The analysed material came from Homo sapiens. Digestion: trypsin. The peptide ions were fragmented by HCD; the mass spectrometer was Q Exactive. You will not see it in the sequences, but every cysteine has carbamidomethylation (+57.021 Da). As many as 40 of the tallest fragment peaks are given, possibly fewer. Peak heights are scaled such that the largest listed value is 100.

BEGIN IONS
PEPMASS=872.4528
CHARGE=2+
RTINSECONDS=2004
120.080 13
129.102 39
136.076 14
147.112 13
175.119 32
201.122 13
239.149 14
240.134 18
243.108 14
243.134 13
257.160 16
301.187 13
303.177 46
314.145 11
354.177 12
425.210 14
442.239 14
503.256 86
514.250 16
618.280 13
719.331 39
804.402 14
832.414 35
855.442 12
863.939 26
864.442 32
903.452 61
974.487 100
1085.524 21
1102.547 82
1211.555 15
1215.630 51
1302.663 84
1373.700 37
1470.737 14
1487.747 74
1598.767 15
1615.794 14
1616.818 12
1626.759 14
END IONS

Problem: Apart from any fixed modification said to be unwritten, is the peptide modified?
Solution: No reportable modification.

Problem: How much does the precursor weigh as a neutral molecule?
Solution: A neutral mass of 1742.891 Da follows from (m/z − 1.00728) × 2.

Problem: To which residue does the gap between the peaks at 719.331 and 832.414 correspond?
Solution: The difference is 113.083, which corresponds to leucine or isoleucine (L/I), residue mass 113.084.

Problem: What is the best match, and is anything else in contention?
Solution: KQNASLQAAITDAEQR (confidence 99%)

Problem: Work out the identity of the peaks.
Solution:
y1: 175.119
SL internal: 201.122
b2-H2O: 239.149
b2-NH3: 240.134
QN internal: 243.108
b2: 257.160
y2: 303.177
QNA internal: 314.145
b3-NH3: 354.177
b4-NH3: 425.210
b4: 442.239
y4: 503.256
y5: 618.280
y6: 719.331
y7: 832.414
precursor-NH3 2+: 863.939
precursor-NH3 2+ 13C: 864.442
y8: 903.452
y9: 974.487
y10-NH3: 1085.524
y10: 1102.547
y11: 1215.630
y12: 1302.663
y13: 1373.700
y14: 1487.747
y15-NH3: 1598.767
y15: 1615.794

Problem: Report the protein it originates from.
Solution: Keratin, type II cytoskeletal 78 (KRT78, Q8N1N4), residues 348 to 363.

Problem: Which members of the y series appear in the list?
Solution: y1, y2, y4, y5, y6, y7, y8, y9, y10, y11, y12, y13, y14 and y15.

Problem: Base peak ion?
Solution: That's y9 at m/z 974.487, in other words the last 9 residues (AAITDAEQR), charge 1+.